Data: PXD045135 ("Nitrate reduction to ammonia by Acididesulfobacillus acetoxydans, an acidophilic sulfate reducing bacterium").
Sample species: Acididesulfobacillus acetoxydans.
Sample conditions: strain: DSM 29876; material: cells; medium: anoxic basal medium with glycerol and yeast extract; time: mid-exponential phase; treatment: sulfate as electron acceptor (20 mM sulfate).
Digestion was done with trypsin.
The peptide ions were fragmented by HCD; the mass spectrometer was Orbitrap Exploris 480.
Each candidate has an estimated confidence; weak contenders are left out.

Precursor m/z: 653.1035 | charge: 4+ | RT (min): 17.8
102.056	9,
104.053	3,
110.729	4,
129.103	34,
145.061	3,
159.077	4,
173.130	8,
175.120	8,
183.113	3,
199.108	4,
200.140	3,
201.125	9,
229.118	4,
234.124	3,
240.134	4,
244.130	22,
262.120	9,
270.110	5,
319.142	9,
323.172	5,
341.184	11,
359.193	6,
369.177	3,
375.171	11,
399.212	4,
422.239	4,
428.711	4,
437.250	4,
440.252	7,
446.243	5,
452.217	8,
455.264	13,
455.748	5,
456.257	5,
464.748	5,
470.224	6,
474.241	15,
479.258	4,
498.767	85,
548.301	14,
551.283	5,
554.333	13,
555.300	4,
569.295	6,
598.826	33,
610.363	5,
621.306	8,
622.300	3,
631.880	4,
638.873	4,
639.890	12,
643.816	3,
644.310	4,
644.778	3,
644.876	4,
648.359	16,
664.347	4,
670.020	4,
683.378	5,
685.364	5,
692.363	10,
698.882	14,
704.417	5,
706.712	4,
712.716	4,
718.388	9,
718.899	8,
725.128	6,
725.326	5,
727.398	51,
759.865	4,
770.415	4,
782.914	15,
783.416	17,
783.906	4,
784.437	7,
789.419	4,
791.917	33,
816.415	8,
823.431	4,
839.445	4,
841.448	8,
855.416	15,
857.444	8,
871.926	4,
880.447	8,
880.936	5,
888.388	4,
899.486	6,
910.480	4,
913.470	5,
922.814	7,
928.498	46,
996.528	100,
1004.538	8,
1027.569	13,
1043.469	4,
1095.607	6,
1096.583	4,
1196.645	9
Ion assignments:
175.120	y1 +R
399.212	y3 +SH
899.486	y8
996.528	y9 +P
498.767	y9 2+
1095.607	y10 +V
548.301	y10 2+
1196.645	y11 +T
598.826	y11 2+
648.359	y12 2+ +V
698.882	y13 2+ +T
727.398	y14 2+ +G
791.917	y15 2+ +E
841.448	y16 2+ +V
1004.538	y20 2+
670.020	y20 3+
712.716	y21 3+ +K
789.419	y23 3+ +MV
145.061	b2 +SG
244.130	b3 +V
375.171	b4 +M
474.241	b5 +V
770.415	b8 +KPA
928.498	b10 +SA
464.748	b10 2+
1027.569	b11 +V
718.388	y14-H2O 2+
782.914	y15-H2O 2+
839.445	b9-H2O
910.480	b10-H2O
455.748	b10-H2O 2+
446.243	a5
159.077	internal-AS
173.130	internal-TV-CO
183.113	internal-TV-H2O
201.125	internal-TV
229.118	internal-VE
270.110	internal-PGD
359.193	internal-GTVT
369.177	internal-VPGD
102.056	E immonium
104.053	M immonium
783.416	y15-H2O 2+ 13C
Best candidate: SGVMVKPASAVEGTVTVPGDKSISHR (99%)
Mods: none
Elemental formula: C111H189N33O37S
Theoretical neutral mass: 2608.3643 Da
Mass error: +7.9 ppm
Bond coverage: 17 of 25
Neutral mass: 2608.385 Da
Order taken from the database: S1-G2, P7-A8, S9-A10, G19-I23, S24-H25